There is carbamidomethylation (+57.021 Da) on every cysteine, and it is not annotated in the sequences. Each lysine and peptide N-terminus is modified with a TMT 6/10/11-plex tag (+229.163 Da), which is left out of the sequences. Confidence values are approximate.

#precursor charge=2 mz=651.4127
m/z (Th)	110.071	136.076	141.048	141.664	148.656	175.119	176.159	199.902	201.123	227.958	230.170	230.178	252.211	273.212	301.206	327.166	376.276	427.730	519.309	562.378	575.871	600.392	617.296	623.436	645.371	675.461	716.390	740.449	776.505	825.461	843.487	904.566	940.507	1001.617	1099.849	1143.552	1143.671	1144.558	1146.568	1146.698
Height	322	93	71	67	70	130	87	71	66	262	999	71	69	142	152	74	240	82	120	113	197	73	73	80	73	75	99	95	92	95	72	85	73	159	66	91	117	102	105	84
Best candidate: APQTISVK
Match probability: 99%
Formula: C53[13C]8H106N12[15N]2O16
Calculated monoisotopic mass: 1300.8120 Da
Mass error: -0.9 ppm
Bonds covered: 6 of 7
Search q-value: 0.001
Observed mass: 1300.811 Da
Order not shown by the fragments: S6-V7
Assignments: 230.170 = cleaved tag, 376.276 = y1, 1001.617 = y7, 301.206 = b1, 273.212 = a1, 562.378 = y3, 740.449 = b5, 776.505 = y5, 904.566 = y6, 675.461 = y4, 327.166 = int. PQT

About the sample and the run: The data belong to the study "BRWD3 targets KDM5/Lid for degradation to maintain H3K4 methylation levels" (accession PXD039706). Species of origin: Drosophila melanogaster. Sample conditions: material: embryos; time: 18-24 h after egg laying; extract: anti-HA immunoprecipitation; mixed conditions: BRWD3-HA IP and Oregon-R control IP, 3 replicates each. Peptides were generated by digestion with trypsin. Instrument and fragmentation method: Orbitrap Fusion, HCD.